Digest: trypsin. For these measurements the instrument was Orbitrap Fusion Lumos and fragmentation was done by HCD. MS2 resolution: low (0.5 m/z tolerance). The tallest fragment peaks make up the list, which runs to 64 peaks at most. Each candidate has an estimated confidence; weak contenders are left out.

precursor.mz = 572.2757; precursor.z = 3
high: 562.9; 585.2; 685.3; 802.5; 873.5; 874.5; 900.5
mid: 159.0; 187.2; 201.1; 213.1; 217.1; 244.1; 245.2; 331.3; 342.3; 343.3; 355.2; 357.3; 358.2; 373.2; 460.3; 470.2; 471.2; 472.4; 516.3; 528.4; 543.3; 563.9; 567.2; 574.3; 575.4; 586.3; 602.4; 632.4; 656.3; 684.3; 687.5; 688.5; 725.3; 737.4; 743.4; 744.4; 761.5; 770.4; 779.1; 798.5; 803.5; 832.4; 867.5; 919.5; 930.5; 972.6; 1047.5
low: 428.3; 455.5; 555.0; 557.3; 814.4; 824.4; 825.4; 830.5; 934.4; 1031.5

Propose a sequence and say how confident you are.
GTPDEQDVADLNELAK (confidence 0.99)

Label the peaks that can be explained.
331.3 is y3+ +LAK, 460.3 is y4+ +E, 574.3 is y5+ +N, 687.5 is y6+ +L, 802.5 is y7+ +D, 873.5 is y8+ +A, 972.6 is y9+ +V, 779.1 is y14++, 743.4 is b7+, 557.3 is y5-NH3+, 725.3 is b7-H2O+, 824.4 is b8-H2O+, 575.4 is y5+ isotope, 688.5 is y6+ isotope, 744.4 is b7+ isotope, 803.5 is y7+ isotope, 874.5 is y8+ isotope